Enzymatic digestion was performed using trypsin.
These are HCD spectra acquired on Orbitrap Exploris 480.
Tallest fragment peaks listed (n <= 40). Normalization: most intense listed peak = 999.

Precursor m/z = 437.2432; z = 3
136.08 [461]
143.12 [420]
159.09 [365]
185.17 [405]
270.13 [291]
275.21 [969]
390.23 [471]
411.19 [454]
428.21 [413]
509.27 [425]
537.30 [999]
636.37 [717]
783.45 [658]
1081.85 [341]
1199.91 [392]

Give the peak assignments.
275.21: y2 +KK
390.23: y3 +D
537.30: y4 +F
636.37: y5 +V
783.45: y6 +F
428.21: b4
411.19: b4-NH3
509.27: b5-H2O

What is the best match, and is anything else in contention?
- QEVAVFVFDKK	99%

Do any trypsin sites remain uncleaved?
The missed-cleavage count is 1, with no cut after K10.

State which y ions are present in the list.
y2, y3, y4, y5 and y6.